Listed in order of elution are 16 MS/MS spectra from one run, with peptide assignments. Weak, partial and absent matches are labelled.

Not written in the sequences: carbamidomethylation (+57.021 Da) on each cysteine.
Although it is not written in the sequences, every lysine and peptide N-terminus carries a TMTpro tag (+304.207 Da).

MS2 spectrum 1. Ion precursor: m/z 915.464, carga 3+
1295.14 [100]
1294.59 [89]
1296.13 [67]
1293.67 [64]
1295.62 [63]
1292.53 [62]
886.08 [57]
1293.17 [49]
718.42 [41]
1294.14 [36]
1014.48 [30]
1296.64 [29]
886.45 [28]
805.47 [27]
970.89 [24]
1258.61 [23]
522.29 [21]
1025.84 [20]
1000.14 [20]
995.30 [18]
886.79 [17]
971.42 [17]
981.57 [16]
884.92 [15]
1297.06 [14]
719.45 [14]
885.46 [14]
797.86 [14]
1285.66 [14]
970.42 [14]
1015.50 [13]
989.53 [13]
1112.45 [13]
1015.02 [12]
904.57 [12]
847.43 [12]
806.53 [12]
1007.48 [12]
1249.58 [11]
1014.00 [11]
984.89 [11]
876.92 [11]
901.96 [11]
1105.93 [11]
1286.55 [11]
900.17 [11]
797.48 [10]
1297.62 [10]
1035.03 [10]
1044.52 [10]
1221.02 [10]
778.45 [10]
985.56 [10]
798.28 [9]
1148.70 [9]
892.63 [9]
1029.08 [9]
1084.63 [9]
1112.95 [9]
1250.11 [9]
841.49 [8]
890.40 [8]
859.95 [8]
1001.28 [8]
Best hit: CCMGMCGKSCVSPVKA
Certainty: 0.90
Could also be: none
Peak identities: 886.08 b15^3; 718.42 y4; 805.47 y5; 522.29 y2; 995.30 y13^2; 719.45 y4 isotope; 970.42 b11^2; 904.57 y6; 806.53 y5 isotope; 1014.00 b12^2; 797.48 b8^2

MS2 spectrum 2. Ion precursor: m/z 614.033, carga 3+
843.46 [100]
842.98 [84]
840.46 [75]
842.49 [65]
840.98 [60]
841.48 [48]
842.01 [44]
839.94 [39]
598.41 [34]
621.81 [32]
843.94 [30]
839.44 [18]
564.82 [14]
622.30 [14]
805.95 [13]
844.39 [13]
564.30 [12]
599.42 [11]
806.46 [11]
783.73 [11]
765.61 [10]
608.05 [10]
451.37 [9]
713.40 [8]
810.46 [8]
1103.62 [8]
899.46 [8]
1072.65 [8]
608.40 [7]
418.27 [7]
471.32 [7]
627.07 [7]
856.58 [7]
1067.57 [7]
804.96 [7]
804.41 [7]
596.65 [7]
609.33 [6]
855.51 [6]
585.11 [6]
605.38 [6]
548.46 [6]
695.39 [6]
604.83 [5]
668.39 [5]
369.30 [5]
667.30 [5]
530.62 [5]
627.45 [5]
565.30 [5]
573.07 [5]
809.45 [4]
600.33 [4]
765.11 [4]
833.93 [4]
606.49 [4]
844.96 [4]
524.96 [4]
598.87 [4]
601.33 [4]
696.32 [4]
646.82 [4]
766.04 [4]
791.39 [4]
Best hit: KGFGEDFK
Certainty: 0.98
Could also be: none
Peak identities: 842.49 y4; 598.41 y2; 621.81 b6^2; 564.82 b5^2; 608.05 precursor-H2O^3; 451.37 y1; 713.40 y3; 1103.62 y7; 899.46 y5; 471.32 b3^2; 369.30 b1^2

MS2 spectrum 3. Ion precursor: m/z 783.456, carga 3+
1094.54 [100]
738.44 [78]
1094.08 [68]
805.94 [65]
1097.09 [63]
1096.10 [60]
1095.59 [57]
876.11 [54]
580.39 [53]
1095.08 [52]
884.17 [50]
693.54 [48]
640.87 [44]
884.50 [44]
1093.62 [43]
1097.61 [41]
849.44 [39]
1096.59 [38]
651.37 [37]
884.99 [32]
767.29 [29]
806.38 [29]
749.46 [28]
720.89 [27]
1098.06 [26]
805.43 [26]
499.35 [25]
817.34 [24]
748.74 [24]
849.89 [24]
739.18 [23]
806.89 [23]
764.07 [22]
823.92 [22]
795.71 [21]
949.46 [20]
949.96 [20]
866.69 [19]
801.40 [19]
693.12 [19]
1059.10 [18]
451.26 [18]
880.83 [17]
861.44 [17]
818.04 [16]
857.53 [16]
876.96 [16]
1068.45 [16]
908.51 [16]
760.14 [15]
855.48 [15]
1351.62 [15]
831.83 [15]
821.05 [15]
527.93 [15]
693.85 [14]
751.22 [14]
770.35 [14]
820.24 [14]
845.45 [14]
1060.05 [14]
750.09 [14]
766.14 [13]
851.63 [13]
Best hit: KLFGPECGLSAEK
Certainty: 0.99
Could also be: none
Peak identities: 738.44 y4; 805.94 b9^2; 876.11 b11-H2O^2; 580.39 y2; 640.87 b6^2; 849.44 b10^2; 651.37 y3; 749.46 b8^2; 720.89 b7^2; 499.35 b3^2; 949.46 b12^2; 451.26 y1; 1068.45 y7; 908.51 y6; 1351.62 y10; 527.93 b4^2; 750.09 y11^2; 851.63 y5

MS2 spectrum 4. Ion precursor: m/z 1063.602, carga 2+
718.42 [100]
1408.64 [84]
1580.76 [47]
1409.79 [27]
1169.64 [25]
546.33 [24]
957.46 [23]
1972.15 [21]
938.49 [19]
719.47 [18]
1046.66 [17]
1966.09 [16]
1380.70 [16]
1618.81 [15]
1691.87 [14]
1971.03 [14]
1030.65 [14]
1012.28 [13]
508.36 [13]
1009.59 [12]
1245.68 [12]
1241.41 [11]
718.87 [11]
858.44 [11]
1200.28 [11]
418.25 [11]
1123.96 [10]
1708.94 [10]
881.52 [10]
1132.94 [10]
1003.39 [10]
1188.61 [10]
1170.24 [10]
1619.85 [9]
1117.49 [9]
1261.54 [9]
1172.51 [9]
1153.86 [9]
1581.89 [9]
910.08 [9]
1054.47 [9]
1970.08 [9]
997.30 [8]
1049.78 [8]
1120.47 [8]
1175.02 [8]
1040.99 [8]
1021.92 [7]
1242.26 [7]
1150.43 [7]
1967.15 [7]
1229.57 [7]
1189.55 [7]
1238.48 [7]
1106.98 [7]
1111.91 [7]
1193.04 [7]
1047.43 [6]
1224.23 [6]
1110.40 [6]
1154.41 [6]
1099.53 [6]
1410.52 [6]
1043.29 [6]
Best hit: IQPTNVCAGYPLGK
Certainty: 0.99
Could also be: none
Peak identities: 718.42 y4; 1408.64 b10; 1580.76 y12; 1409.79 b10 isotope; 1169.64 y8; 546.33 b2; 957.46 b6; 938.49 y6; 1380.70 a10; 1618.81 b12; 1691.87 y13-NH3; 508.36 y2; 1009.59 y7; 1245.68 b9; 858.44 b5; 418.25 b1; 1708.94 y13; 881.52 y5; 1188.61 b8; 1619.85 b12 isotope; 1117.49 b7; 1581.89 y12 isotope; 1054.47 precursor-H2O^2; 1189.55 b8 isotope; 1099.53 b7-H2O

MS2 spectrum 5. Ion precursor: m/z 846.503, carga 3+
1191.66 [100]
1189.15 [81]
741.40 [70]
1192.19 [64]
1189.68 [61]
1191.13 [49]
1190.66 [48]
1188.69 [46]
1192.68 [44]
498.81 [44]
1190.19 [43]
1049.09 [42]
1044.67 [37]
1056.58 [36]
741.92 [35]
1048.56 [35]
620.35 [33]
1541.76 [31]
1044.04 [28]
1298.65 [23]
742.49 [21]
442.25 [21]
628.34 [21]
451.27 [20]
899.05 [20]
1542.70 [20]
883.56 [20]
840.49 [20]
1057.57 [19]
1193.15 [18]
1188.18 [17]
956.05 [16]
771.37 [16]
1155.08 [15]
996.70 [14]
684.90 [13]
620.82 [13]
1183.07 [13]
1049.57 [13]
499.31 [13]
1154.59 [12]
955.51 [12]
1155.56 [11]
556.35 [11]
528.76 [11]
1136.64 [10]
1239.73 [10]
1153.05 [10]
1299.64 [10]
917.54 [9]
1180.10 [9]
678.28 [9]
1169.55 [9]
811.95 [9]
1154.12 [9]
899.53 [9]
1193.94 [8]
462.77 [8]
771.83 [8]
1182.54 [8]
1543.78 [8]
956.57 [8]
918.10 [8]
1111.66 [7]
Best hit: HWLVTDIEGADLKK
Certainty: 0.99
Could also be: none
Peak identities: 498.81 y3^2; 1049.09 y13^2; 1056.58 b6; 741.92 y8^2; 620.35 y6^2; 1541.76 b11; 1044.04 b13^2; 1298.65 b8; 442.25 b1; 628.34 b2; 451.27 y1; 899.05 y11^2; 1542.70 b11 isotope; 883.56 y2; 840.49 b4; 1057.57 b6 isotope; 956.05 y12^2; 771.37 b11^2; 996.70 y3; 684.90 y7^2; 556.35 y4^2; 528.76 b6^2; 1239.73 y6; 1299.64 b8 isotope; 678.28 b9^2; 1169.55 b7; 1111.66 y4

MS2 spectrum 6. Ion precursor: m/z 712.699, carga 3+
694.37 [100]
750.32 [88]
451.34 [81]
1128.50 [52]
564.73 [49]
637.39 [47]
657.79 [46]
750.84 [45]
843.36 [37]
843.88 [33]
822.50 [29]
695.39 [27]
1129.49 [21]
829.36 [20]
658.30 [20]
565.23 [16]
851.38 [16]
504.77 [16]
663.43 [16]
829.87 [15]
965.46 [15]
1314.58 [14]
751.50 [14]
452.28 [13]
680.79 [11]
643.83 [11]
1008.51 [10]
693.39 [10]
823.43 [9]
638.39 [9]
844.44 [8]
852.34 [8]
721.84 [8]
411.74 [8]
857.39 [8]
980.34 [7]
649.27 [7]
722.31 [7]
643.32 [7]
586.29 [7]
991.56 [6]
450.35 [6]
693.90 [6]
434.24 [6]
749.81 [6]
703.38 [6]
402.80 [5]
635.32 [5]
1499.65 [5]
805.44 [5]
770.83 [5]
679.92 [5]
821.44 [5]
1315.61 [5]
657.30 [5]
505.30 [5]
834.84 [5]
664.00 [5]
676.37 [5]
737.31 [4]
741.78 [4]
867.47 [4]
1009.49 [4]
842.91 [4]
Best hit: ETQGMNYWQGWK
Certainty: 0.99
Could also be: none
Peak identities: 694.37 y3; 750.32 b10^2; 451.34 y1; 1128.50 b7; 564.73 b7^2; 637.39 y2; 657.79 b8^2; 843.36 b11^2; 822.50 y4; 695.39 y3 isotope; 1129.49 b7 isotope; 851.38 b5; 504.77 y5^2; 663.43 b3; 965.46 b6; 1314.58 b8; 452.28 y1 isotope; 643.83 y7^2; 1008.51 y5; 638.39 y2 isotope; 852.34 b5 isotope; 721.84 b9^2; 411.74 y4^2; 586.29 y6^2; 991.56 y5-NH3; 703.38 b4-NH3; 635.32 a3; 1499.65 b10; 805.44 y4-NH3; 1315.61 b8 isotope; 676.37 y3-H2O; 737.31 y9^2; 1009.49 y5 isotope

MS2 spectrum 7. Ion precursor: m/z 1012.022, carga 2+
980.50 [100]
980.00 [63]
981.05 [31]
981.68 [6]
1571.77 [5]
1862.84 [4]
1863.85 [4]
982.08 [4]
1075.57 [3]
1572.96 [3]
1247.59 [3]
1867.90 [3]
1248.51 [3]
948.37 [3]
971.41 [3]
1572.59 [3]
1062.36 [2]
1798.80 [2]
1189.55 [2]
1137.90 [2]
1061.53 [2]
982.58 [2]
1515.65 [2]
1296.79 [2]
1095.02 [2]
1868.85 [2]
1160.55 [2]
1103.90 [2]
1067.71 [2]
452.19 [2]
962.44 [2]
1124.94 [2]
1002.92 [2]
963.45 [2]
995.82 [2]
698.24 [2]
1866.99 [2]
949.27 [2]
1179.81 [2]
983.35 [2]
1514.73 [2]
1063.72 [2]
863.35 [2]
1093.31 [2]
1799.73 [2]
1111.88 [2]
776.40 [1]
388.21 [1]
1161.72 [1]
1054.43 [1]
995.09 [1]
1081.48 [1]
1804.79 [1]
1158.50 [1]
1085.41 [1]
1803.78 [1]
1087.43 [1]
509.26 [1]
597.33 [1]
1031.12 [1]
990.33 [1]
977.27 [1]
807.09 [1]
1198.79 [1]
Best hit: M[+15.9949]GPGLSVLSYTYVCR
Certainty: 0.90
Could also be: none
Peak identities: 1075.57 b8; 1247.59 y10; 1248.51 y10 isotope; 948.37 y7; 1061.53 y8; 949.27 y7 isotope

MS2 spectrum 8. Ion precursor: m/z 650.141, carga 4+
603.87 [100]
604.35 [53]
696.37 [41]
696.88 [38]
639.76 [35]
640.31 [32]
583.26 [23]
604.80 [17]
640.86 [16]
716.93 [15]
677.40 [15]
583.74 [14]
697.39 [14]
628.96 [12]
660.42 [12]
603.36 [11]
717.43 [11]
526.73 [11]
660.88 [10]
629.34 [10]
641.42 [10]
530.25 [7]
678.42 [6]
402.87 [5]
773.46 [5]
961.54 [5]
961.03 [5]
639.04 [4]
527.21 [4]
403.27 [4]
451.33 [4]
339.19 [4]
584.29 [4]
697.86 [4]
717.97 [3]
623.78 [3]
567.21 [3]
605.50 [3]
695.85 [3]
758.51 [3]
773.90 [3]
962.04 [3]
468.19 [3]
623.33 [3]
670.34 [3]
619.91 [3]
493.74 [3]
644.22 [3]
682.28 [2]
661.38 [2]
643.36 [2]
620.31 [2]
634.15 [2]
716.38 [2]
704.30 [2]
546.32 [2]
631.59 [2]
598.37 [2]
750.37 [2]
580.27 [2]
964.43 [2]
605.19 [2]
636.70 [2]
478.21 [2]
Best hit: GDDITM[+15.9949]VLILPKPEK
Certainty: 0.99
Could also be: none
Peak identities: 603.87 y5^2; 696.37 b10^2; 639.76 b9^2; 583.26 b8^2; 716.93 y7^2; 677.40 y3; 660.42 y3-NH3 or y6^2; 526.73 b7^2; 678.42 y3 isotope; 961.03 b12^2; 451.33 y1

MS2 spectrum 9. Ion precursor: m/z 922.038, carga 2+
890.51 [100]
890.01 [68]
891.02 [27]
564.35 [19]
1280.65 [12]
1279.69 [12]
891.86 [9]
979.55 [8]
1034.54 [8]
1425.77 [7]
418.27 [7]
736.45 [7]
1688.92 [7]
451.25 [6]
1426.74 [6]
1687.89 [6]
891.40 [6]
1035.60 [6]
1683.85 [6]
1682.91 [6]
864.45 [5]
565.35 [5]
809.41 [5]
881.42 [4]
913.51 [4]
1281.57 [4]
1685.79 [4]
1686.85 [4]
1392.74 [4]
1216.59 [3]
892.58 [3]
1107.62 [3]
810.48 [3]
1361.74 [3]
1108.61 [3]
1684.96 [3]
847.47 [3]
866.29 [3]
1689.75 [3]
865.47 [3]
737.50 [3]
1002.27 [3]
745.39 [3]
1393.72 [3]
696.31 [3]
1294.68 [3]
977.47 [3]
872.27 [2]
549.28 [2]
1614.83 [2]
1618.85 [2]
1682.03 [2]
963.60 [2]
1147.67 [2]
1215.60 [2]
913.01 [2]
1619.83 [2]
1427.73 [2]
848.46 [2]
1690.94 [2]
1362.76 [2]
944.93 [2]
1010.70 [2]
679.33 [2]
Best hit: IMM[+15.9949]LGIQGDLK
Certainty: 0.80
Could also be: IM[+15.9949]MLGIQGDLK (confidence 0.15)
The doubt is over which residue is modified.
Peak identities (best match): 564.35 y2; 1280.65 b9 isotope; 1279.69 b9; 979.55 b6; 1034.54 y7; 1425.77 y10; 418.27 b1; 736.45 y4; 451.25 y1; 1426.74 y10 isotope; 1035.60 y7 isotope; 864.45 y5; 565.35 y2 isotope; 809.41 b4; 1392.74 b10; 1107.62 b7; 810.48 b4 isotope; 847.47 y5-NH3; 866.29 b5; 865.47 y5 isotope; 737.50 y4 isotope; 1393.72 b10 isotope; 696.31 b3; 1294.68 y9; 977.47 y6; 549.28 b2; 913.01 precursor-H2O^2

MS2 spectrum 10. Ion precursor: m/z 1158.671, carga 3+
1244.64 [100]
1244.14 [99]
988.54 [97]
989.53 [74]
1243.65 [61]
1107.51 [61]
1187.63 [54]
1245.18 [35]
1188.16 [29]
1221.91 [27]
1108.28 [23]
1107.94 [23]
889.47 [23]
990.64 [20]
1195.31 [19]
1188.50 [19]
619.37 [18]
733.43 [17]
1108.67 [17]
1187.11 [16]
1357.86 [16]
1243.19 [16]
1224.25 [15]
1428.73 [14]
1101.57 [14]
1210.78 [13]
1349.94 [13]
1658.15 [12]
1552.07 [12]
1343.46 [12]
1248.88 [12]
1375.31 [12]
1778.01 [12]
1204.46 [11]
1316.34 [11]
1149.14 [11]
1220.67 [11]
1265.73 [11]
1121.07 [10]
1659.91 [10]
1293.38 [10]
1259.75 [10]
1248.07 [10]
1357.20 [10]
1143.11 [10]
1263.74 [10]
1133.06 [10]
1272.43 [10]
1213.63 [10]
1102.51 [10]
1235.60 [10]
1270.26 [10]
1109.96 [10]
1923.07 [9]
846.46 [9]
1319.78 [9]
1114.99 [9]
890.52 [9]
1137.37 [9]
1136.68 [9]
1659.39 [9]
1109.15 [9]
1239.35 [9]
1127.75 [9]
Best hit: DTIVLLCKPEPELNAAIPSANPAK
Certainty: 0.90
Could also be: none
Peak identities: 1244.14 b17^2; 988.54 y7; 989.53 y7 isotope; 1107.51 b14-H2O^2 or b14-NH3^2; 1187.63 b16^2; 889.47 b10^2; 619.37 y3; 733.43 y4 or b4; 1357.86 y11; 1428.73 b21^2; 1101.57 y8 or b7-H2O; 1778.01 b10; 1923.07 y16; 846.46 b5

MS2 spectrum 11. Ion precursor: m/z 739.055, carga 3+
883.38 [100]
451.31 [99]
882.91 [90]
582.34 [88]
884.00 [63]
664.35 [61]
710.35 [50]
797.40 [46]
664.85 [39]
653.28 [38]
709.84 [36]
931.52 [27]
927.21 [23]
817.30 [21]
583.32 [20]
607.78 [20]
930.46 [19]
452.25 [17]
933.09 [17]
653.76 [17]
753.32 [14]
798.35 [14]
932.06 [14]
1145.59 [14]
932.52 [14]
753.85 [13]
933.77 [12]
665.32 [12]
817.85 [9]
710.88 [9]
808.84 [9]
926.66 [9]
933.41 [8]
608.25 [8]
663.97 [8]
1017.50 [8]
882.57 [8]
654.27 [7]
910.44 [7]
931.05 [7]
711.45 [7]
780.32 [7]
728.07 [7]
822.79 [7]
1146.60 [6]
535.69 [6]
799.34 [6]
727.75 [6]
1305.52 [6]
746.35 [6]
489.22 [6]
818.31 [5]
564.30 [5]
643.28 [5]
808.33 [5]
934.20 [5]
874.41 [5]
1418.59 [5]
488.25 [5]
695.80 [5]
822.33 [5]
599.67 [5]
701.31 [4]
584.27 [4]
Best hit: FSYDLSQCISQMK
Certainty: 0.99
Could also be: none
Peak identities: 883.38 b12^2; 451.31 y1; 582.34 y2; 710.35 y3; 797.40 y4; 653.28 b8^2; 709.84 b9^2; 583.32 y2 isotope; 930.46 b5; 753.32 b10^2; 798.35 y4 isotope; 1145.59 b7; 817.85 b11^2; 1017.50 b6; 882.57 y12^2; 910.44 y5; 780.32 y4-NH3; 1146.60 b7 isotope; 535.69 y6^2; 1305.52 b8; 643.28 y8^2; 808.33 b11-H2O^2; 1418.59 b9

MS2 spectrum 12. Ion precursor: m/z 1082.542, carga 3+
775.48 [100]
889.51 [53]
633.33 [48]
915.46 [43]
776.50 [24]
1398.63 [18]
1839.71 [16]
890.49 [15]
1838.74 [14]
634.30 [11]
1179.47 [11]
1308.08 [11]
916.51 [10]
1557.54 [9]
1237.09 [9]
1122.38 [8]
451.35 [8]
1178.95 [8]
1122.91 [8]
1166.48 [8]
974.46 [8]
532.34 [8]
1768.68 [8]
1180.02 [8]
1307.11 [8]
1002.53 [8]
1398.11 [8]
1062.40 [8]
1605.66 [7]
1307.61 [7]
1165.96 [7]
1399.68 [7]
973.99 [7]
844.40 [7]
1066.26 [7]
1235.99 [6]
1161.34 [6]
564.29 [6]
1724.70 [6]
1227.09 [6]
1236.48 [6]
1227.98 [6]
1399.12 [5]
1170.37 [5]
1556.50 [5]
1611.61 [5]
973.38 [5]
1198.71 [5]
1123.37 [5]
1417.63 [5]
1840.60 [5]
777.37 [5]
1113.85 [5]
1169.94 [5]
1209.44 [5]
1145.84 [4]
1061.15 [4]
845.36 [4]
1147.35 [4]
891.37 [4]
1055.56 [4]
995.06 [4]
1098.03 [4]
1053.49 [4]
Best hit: NLTPNAPNMCGMYCSDLLNPNLK
Certainty: 0.99
Could also be: none
Peak identities: 775.48 y4; 889.51 y5; 633.33 b3; 915.46 b6; 776.50 y4 isotope; 1398.63 b22^2; 890.49 y5 isotope; 634.30 b3 isotope; 1179.47 b18^2; 916.51 b6 isotope; 1122.38 b17^2; 451.35 y1; 1166.48 y17^2; 532.34 b2; 1768.68 b13; 1307.11 y20^2; 1002.53 y6; 1605.66 b12; 844.40 b5; 1235.99 b19^2; 564.29 y2; 1227.09 b19-H2O^2; 1417.63 b10; 845.36 b5 isotope; 995.06 y14^2

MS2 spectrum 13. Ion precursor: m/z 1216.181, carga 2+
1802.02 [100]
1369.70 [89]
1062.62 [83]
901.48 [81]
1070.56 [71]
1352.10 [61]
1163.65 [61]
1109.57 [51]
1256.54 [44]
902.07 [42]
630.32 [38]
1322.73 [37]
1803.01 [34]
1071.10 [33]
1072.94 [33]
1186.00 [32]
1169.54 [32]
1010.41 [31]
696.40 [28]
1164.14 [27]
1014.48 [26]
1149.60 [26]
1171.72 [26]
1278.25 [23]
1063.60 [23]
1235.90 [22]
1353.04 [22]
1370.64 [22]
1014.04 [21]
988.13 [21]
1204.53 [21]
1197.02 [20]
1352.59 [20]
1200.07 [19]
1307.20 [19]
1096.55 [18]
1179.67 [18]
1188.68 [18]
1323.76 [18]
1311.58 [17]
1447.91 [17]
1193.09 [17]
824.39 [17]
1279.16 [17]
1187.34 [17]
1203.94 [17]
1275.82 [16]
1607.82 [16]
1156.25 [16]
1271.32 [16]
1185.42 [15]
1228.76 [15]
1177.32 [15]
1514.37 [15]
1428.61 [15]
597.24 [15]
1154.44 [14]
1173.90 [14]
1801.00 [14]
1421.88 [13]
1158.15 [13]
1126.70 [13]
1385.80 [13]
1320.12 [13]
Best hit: YEVQGEVFIKPQLWS
Certainty: 0.99
Could also be: none
Peak identities: 1802.02 b10; 1369.70 b9; 1062.62 y6; 901.48 b10^2; 1070.56 b13^2; 1163.65 b14^2; 1109.57 b7; 1256.54 b8; 630.32 y5; 1322.73 y8; 1803.01 b10 isotope; 1010.41 b6; 696.40 b3; 1063.60 y6 isotope; 1370.64 b9 isotope; 1014.04 b12^2; 1352.59 b9-NH3; 1323.76 y8 isotope; 824.39 b4; 1607.82 y11; 597.24 b2; 1421.88 y9

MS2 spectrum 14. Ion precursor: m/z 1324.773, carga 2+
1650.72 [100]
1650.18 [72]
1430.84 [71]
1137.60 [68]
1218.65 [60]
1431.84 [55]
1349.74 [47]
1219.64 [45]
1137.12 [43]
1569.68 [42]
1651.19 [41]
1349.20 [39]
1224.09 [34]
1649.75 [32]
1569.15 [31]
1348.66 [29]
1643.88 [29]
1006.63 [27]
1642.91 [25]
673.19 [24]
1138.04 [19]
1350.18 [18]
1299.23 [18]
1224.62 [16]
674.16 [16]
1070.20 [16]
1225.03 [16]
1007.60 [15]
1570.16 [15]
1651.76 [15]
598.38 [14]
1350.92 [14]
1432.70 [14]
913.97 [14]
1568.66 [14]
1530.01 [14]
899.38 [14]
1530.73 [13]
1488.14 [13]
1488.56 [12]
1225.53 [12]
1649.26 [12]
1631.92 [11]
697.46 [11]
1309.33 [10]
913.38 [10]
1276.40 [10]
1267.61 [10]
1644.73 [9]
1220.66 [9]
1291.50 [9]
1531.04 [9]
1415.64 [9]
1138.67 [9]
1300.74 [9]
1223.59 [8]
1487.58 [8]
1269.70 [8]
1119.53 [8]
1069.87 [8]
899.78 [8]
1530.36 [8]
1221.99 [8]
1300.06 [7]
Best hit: APPSVFSEVPQAQPVLVFK
Certainty: 0.90
Could also be: none
Peak identities: 1430.84 y10; 1137.60 y18^2; 1218.65 b9; 1431.84 y10 isotope; 1219.64 b9 isotope; 1643.88 b13 isotope; 1006.63 y6; 1642.91 b13; 1007.60 y6 isotope; 598.38 y2; 1530.01 y11; 697.46 y3; 1119.53 b8

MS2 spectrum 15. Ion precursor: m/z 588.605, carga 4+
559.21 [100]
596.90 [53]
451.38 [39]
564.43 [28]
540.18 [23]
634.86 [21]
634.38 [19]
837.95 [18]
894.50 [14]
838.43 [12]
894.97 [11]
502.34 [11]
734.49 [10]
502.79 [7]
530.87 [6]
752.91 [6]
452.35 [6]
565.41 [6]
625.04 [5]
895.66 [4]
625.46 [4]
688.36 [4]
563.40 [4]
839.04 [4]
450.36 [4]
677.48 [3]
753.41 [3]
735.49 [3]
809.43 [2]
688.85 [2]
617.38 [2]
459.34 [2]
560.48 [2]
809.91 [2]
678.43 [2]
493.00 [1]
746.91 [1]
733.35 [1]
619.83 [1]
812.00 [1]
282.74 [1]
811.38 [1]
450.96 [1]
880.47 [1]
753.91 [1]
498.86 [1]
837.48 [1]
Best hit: LQAIEHELHELGLLK
Certainty: 0.99
Could also be: none
Peak identities: 559.21 b12^3; 596.90 b13^3; 451.38 y1; 564.43 y2; 540.18 b11^3; 634.38 b14^3; 837.95 b12^2; 894.50 b13^2 or y13-H2O^2; 502.34 b10^3; 734.49 y4; 752.91 b10^2; 452.35 y1 isotope; 565.41 y2 isotope; 688.36 b9^2; 563.40 b7^2; 677.48 y3; 735.49 y4 isotope; 809.43 b11^2; 617.38 b3; 678.43 y3 isotope

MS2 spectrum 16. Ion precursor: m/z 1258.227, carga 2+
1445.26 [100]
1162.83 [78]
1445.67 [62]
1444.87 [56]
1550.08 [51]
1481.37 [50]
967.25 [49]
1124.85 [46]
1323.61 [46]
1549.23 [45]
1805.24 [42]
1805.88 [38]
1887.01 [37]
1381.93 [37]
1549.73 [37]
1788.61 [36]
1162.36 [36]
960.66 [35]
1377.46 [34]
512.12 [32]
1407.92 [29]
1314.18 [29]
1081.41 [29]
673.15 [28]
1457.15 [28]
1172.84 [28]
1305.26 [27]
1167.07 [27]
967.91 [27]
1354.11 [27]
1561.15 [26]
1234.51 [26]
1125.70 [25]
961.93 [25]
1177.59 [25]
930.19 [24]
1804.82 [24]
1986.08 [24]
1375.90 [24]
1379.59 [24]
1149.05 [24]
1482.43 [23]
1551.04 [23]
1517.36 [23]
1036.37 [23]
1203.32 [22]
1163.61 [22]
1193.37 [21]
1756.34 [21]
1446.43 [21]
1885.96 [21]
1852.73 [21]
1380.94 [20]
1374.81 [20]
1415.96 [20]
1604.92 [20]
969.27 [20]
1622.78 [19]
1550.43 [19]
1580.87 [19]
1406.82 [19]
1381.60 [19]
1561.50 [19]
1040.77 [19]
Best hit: LLVGPTTLAQEGFLVDTPLAR
Certainty: 0.60
Could also be: none
Peak identities: 1885.96 y18; 1040.77 y20-H2O^2

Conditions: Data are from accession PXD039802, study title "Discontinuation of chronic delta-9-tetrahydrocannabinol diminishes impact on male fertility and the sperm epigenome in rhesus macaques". The sample comes from Macaca mulatta. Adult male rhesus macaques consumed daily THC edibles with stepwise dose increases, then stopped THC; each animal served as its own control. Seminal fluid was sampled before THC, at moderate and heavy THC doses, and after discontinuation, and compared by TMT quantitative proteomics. The sample: run type: fraction series; material: seminal fluid; mixed conditions: pre-THC, moderate THC, heavy THC and post-discontinuation samples plus pooled reference. Protease: trypsin. For these measurements the instrument was Orbitrap Fusion. Expect fragment mass errors of up to 0.5 m/z.